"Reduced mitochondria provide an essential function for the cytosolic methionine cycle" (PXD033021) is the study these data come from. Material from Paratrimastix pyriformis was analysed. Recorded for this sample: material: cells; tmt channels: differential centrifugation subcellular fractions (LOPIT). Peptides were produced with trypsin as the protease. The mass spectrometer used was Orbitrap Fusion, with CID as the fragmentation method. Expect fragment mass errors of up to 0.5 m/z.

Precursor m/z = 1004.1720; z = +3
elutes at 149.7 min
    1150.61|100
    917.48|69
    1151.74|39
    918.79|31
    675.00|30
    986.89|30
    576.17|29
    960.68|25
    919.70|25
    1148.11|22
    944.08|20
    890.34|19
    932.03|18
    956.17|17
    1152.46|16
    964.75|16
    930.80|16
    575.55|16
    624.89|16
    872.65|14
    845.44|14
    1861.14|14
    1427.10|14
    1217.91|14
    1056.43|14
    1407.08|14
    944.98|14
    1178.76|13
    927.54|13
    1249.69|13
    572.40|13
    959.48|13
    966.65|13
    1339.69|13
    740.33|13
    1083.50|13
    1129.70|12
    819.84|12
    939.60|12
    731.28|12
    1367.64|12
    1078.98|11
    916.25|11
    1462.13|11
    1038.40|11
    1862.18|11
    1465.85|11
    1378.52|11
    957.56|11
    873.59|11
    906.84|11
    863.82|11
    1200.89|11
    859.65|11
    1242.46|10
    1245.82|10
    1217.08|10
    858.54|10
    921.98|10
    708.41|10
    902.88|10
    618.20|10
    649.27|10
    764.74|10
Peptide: [TMT6plex]-LQTLTMPGNYLNGEVPQC[Carbamidomethyl]FITNN[Deamidated]R (prob. 20%); else [TMT6plex]-LQTLTMPGNYLNGEVPQC[Carbamidomethyl]FITN[Deamidated]NR (prob. 10%); else [TMT6plex]-LQTLTMPGNYLNGEVPQ[Deamidated]C[Carbamidomethyl]FITNNR (prob. 10%)
Same sequence; the site is what is uncertain.
Neutral mass: 3009.494 Da
Explained peaks (first sequence): 618.20 [y5], 1150.61 [y9], 1249.69 [y10], 1378.52 [y11], 572.40 [b3], 917.48 [b6], 675.00 [b10²⁺], 1861.14 [b15], 872.65 [b14-H2O²⁺], 1151.74 [y9 iso1], 1862.18 [b15 iso1]